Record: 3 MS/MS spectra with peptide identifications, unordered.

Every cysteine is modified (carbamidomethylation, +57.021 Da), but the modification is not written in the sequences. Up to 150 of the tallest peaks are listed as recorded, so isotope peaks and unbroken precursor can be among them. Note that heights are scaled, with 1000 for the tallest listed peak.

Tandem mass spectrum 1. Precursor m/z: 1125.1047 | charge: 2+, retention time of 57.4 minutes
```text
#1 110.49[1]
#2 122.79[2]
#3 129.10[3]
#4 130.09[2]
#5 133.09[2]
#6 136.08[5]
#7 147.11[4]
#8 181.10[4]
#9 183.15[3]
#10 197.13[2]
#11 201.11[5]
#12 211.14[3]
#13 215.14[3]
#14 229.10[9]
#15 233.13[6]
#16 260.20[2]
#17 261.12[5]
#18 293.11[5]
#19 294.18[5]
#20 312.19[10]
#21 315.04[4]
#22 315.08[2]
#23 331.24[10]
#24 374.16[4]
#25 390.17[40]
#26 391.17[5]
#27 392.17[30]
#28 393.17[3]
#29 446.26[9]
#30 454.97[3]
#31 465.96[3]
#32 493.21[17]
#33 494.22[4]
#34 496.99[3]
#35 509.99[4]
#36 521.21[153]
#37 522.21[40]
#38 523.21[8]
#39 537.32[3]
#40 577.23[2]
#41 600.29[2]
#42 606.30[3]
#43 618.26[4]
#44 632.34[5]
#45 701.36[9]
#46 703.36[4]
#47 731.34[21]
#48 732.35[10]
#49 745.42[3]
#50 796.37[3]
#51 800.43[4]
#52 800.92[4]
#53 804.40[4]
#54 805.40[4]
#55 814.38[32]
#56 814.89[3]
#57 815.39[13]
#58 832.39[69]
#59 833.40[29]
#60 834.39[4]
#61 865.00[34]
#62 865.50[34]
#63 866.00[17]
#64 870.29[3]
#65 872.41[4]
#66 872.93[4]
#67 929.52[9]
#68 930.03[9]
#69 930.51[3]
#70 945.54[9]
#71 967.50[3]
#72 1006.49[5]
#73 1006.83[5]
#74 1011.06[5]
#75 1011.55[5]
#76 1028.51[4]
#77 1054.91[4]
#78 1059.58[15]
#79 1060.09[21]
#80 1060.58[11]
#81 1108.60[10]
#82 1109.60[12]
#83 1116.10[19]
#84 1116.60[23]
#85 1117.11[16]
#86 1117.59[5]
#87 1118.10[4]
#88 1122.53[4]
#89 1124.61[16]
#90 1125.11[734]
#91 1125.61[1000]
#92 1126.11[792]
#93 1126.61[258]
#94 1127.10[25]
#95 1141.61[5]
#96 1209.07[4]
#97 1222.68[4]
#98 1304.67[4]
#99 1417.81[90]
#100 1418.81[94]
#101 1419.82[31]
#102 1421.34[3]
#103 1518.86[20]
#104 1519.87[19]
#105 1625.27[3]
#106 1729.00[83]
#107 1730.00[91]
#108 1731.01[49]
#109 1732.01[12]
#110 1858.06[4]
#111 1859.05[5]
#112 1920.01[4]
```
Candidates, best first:
  MPYEPLTPVLYLSLWDALK (99%)
Monoisotopic mass: 2248.1854 Da; Bonds covered: 16 of 18
Assignments:
147.11	y1
260.20	y2
331.24	y3
446.26	y4
632.34	y5
745.42	y6
945.54	y8
1108.60	y9
1417.81	y12
1518.86	y13
1729.00	y15
865.00	y15^2+
1858.06	y16
929.52	y16^2+
1011.06	y17^2+
1059.58	y18^2+
229.10	b2
392.17	b3
521.21	b4
618.26	b5
731.34	b6
832.39	b7
1028.51	b9
1141.61	b10
1304.67	b11
129.10	y1-H2O
130.09	y1-NH3
374.16	b3-H2O
814.38	b7-H2O
201.11	a2
493.21	a4
703.36	a6
804.40	a7
1116.10	precursor-H2O^2+
1125.11	precursor^2+
183.15	internal-PL-CO
197.13	internal-PV
211.14	internal-PL
215.14	internal-LT
233.13	internal-PY-CO
261.12	internal-PY
293.11	internal-YE
294.18	internal-PLT-H2O
312.19	internal-PLT
390.17	internal-PYE
701.36	internal-PYEPLT
136.08	Y immonium
391.17	internal-PYE 13C
393.17	b3 13C
494.22	a4 13C
522.21	b4 13C
732.35	b6 13C
815.39	b7-H2O 13C
833.40	b7 13C
834.39	b7 13C2
865.50	y15^2+ 13C
866.00	y15^2+ 13C2
930.03	y16^2+ 13C
1109.60	y9 13C
1116.60	precursor-H2O^2+ 13C
1117.11	precursor-H2O^2+ 13C2
1125.61	precursor^2+ 13C
1126.11	precursor^2+ 13C2
1126.61	precursor^2+ 13C3
1418.81	y12 13C
1419.82	y12 13C2
1519.87	y13 13C
1730.00	y15 13C
1731.01	y15 13C2
1732.01	y15 13C3
1859.05	y16 13C

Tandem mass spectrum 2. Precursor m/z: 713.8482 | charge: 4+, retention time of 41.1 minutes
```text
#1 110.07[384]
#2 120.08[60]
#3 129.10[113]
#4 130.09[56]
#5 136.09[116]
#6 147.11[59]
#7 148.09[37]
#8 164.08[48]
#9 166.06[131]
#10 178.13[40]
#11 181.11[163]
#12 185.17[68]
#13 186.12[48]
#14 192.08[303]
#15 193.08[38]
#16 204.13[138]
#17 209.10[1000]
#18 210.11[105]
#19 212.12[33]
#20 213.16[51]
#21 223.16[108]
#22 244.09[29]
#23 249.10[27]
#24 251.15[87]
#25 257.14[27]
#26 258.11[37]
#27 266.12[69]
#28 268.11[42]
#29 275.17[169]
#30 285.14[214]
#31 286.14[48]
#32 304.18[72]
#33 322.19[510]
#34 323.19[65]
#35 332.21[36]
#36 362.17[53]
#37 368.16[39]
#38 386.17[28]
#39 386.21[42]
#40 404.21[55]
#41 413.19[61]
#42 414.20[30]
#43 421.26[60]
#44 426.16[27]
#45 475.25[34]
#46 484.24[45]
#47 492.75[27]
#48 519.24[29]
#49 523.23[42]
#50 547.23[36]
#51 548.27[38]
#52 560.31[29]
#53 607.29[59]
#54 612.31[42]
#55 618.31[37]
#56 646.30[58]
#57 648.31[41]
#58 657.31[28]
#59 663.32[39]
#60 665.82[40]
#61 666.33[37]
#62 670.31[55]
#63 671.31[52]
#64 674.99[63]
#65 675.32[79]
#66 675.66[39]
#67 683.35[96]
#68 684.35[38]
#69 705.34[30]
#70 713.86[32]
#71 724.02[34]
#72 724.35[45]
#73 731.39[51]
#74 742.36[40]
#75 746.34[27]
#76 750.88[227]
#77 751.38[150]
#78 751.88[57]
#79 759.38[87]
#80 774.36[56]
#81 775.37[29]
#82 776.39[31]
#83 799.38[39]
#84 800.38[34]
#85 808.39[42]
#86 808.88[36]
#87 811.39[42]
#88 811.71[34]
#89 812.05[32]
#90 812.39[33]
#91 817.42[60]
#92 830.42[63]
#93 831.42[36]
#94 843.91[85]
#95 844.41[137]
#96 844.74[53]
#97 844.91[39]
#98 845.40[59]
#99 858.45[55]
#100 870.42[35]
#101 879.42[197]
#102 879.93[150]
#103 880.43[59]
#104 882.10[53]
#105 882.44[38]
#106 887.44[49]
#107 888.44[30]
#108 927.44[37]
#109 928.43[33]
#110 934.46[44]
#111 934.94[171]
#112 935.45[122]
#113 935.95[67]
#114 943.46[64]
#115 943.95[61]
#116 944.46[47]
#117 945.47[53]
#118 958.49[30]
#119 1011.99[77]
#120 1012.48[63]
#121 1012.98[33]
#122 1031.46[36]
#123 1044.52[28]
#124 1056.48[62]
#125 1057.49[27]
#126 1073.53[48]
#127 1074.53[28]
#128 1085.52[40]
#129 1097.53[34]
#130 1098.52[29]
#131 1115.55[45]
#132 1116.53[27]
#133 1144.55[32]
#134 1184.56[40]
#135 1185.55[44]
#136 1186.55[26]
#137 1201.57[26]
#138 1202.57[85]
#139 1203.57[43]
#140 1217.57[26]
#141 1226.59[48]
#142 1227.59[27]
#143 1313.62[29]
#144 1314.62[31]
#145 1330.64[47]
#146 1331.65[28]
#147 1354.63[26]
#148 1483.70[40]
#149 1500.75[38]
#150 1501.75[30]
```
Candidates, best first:
  AHIVFDFHQAADGIQEQQRQEQ(deam)AGK (90%)
  AHIVFDFHQAADGIQEQQRQ(deam)EQAGK (10%)
Monoisotopic mass: 2851.3638 Da; Bonds covered: 20 of 24
Assignments, taking the likeliest candidate:
147.11	y1
204.13	y2
275.17	y3
404.21	y4
817.42	y7
945.47	y8
1073.53	y9
1202.57	y10
1330.64	y11
665.82	y11^2+
1500.75	y13
750.88	y13^2+
808.39	y14^2+
843.91	y15^2+
879.42	y16^2+
943.46	y17^2+
1011.99	y18^2+
674.99	y18^3+
1085.52	y19^2+
724.02	y19^3+
811.39	y21^3+
844.41	y22^3+
882.10	y23^3+
209.10	b2
322.19	b3
421.26	b4
683.35	b6
830.42	b7
484.24	b8^2+
548.27	b9^2+
705.34	b13^2+
129.10	y1-H2O
130.09	y1-NH3
186.12	y2-H2O
1184.56	y10-H2O
1185.55	y10-NH3
1313.62	y11-NH3
657.31	y11-NH3^2+
742.36	y13-NH3^2+
799.38	y14-H2O^2+
870.42	y16-H2O^2+
934.46	y17-H2O^2+
934.94	y17-NH3^2+
304.18	b3-H2O
181.11	a2
185.17	internal-IV-CO
213.16	internal-IV
223.16	internal-HI-CO
244.09	internal-ADG
251.15	internal-HI
257.14	internal-FH-CO
258.11	internal-QE
266.12	internal-HQ
285.14	internal-FH
286.14	internal-DGI
362.17	internal-VFD
368.16	internal-QEQ-H2O
386.17	internal-QEQ
413.19	internal-FHQ
414.20	internal-DGIQ
547.23	internal-FDFH
110.07	H immonium
120.08	F immonium
210.11	b2 13C
323.19	b3 13C
675.32	y18^3+ 13C
675.66	y18^3+ 13C2
684.35	b6 13C
724.35	y19^3+ 13C
751.38	y13^2+ 13C
751.88	y13^2+ 13C2
811.71	y21^3+ 13C
812.05	y21^3+ 13C2
812.39	y21^3+ 13C3
831.42	b7 13C
844.74	y22^3+ 13C
879.93	y16^2+ 13C
880.43	y16^2+ 13C2
882.44	y23^3+ 13C
935.45	y17-NH3^2+ 13C
935.95	y17-NH3^2+ 13C2
943.95	y17^2+ 13C
944.46	y17^2+ 13C2
1012.48	y18^2+ 13C
1012.98	y18^2+ 13C2
1074.53	y9 13C
1186.55	y10-NH3 13C
1203.57	y10 13C
1314.62	y11-NH3 13C
1331.65	y11 13C
1501.75	y13 13C

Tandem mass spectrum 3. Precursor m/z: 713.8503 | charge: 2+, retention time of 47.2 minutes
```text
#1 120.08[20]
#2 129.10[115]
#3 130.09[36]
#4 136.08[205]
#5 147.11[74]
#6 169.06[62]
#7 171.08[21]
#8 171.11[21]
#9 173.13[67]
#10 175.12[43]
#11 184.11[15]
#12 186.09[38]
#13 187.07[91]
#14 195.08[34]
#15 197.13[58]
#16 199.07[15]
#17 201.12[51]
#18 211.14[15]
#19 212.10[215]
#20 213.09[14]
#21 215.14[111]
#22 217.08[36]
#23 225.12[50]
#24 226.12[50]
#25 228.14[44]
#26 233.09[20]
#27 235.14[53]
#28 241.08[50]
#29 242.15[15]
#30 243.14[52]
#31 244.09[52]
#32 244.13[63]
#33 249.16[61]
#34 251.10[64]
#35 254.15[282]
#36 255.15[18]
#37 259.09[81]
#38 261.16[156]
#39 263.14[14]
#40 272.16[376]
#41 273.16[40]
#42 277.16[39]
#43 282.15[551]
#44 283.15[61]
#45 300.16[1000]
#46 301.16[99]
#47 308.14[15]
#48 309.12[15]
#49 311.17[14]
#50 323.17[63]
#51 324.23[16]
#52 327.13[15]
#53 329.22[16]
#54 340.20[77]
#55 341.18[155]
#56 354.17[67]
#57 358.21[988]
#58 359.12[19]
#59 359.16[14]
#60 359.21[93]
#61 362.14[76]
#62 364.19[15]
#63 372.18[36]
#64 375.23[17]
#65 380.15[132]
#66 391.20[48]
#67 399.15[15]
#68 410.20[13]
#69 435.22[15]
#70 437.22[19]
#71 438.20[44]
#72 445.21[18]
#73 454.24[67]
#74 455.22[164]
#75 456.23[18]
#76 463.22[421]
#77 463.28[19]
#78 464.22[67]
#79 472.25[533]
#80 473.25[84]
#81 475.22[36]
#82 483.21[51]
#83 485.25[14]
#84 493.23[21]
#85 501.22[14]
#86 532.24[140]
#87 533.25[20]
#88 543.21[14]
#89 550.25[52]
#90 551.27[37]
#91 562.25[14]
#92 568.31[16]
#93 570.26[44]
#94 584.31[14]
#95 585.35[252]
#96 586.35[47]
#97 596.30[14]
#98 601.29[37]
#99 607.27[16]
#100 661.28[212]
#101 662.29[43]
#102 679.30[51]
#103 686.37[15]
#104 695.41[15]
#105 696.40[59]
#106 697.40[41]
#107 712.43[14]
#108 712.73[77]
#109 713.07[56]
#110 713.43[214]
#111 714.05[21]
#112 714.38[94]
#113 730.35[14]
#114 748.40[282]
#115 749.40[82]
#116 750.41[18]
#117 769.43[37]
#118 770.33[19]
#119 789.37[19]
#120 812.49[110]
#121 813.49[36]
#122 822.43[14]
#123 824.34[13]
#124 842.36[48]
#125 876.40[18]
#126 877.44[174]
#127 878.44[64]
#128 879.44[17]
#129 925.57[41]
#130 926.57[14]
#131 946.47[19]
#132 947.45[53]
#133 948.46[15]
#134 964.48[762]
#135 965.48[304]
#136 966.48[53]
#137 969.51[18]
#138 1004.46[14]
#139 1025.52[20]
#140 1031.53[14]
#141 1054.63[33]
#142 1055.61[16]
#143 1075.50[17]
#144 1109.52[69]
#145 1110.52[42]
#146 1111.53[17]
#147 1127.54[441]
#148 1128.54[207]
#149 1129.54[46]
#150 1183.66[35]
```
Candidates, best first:
  (ac)-GSLYSEYLNPNK (99%)
Monoisotopic mass: 1425.6776 Da; Bonds covered: 10 of 11
Assignments:
147.11	y1
261.16	y2
358.21	y3
472.25	y4
748.40	y6
877.44	y7
964.48	y8
1127.54	y9
187.07	b2
300.16	b3
463.22	b4
550.25	b5
679.30	b6
842.36	b7
129.10	y1-H2O
130.09	y1-NH3
244.13	y2-NH3
340.20	y3-H2O
341.18	y3-NH3
454.24	y4-H2O
455.22	y4-NH3
568.31	y5-NH3
946.47	y8-H2O
947.45	y8-NH3
1109.52	y9-H2O
169.06	b2-H2O
282.15	b3-H2O
445.21	b4-H2O
532.24	b5-H2O
661.28	b6-H2O
824.34	b7-H2O
272.16	a3
173.13	internal-SL-CO
184.11	internal-NP-CO
199.07	internal-SE-H2O
201.12	internal-SL
212.10	internal-NP
217.08	internal-SE
228.14	internal-LN
233.09	internal-YS-H2O
249.16	internal-LY-CO
251.10	internal-YS
277.16	internal-LY
362.14	internal-YSE-H2O
364.19	internal-SLY
380.15	internal-YSE
391.20	internal-YLN
493.23	internal-LYSE
543.21	internal-YSEY
136.08	Y immonium
273.16	a3 13C
283.15	b3-H2O 13C
301.16	b3 13C
359.21	y3 13C
456.23	y4-NH3 13C
464.22	b4 13C
473.25	y4 13C
533.25	b5-H2O 13C
662.29	b6-H2O 13C
749.40	y6 13C
750.41	y6 13C2
878.44	y7 13C
879.44	y7 13C2
948.46	y8-NH3 13C
965.48	y8 13C
966.48	y8 13C2
1110.52	y9-H2O 13C
1111.53	y9-H2O 13C2
1128.54	y9 13C
1129.54	y9 13C2

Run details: The sample material stems from Homo sapiens. Protease for the digest: trypsin. The data were collected using HCD fragmentation.